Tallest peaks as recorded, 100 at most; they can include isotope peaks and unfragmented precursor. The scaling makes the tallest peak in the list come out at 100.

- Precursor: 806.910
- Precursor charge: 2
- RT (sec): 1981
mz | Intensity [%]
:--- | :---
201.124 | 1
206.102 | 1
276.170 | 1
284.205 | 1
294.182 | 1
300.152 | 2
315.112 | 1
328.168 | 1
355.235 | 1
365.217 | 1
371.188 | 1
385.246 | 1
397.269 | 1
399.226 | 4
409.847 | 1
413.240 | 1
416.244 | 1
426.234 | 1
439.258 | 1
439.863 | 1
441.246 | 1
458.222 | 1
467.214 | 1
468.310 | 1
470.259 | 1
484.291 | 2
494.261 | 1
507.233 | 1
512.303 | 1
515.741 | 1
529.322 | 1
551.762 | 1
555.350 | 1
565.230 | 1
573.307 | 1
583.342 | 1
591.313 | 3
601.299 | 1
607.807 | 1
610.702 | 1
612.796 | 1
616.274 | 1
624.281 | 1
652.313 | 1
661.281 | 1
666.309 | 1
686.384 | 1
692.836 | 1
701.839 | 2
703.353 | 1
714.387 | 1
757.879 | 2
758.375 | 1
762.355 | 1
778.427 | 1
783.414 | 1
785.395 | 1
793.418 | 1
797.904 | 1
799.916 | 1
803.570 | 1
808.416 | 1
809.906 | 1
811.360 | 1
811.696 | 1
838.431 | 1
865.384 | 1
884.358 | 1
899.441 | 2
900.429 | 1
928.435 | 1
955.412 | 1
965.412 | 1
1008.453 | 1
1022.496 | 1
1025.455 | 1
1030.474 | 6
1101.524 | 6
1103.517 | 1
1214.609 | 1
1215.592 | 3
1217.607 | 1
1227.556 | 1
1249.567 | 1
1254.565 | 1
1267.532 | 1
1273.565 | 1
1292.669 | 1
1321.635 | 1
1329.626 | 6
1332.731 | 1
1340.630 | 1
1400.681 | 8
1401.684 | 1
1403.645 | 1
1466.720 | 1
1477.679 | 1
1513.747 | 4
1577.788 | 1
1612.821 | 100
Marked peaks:
y2: 294.182
y3: 365.217
y4: 494.261
y5: 591.313
y6: 785.395
y7: 899.441
y8: 1030.474
y8++: 515.741
y9: 1101.524
y10: 1214.609
y10++: 607.807
y11: 1329.626
y12: 1400.681
y13: 1513.747
b4: 399.226
b5: 512.303
b6: 583.342
b7: 714.387
b9: 1022.496
b13: 1466.720
y2-H2O: 276.170
y5-H2O: 573.307
y8-NH3++: 507.233
b10-NH3++: 551.762
a6: 555.350
precursor-H2O++: 797.904
precursor: 1612.821
internal LADL: 413.240
y12 isotope: 1401.684
Proposed sequence: VLADLAMNH[Carbamidomethyl]PEAFK
Confidence: 70%
Other possibilities: something unlisted (confidence 30%)
Neutral mass: 1611.805 Da

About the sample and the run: Sample species: Flavobacterium johnsoniae. Digest: trypsin. Acquired on timsTOF Pro.